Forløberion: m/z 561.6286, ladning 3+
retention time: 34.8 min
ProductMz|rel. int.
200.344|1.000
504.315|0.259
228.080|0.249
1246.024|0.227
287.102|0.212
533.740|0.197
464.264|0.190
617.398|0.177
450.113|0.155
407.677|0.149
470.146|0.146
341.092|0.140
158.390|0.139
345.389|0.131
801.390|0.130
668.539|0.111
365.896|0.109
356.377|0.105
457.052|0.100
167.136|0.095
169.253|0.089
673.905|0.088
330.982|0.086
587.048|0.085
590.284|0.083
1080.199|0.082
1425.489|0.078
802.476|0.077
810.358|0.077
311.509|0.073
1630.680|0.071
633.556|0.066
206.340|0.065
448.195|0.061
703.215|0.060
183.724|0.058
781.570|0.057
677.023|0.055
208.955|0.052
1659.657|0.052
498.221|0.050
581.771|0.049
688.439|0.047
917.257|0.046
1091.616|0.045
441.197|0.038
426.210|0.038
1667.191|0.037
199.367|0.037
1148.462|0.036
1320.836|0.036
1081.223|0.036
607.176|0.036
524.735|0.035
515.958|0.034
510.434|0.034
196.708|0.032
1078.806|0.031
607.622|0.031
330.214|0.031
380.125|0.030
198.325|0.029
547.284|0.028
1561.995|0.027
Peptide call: VHEQ(deam)SVEANAIPLFK
Estimated probability: 0.75
Identified fragments:
y(4): 504.32
y(5): 617.40
y(6): 688.44
y(7): 802.48
b(7): 810.36
b(8) 2+: 441.20
b(9) 2+: 498.22
b(10) 2+: 533.74
b(11) 2+: 590.28
b(10)-H2O 2+: 524.74
b(11)-NH3 2+: 581.77

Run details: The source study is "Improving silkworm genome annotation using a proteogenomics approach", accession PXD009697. Sample origin: Bombyx mori. The digest was prepared with trypsin. Source instrument: LTQ Orbitrap.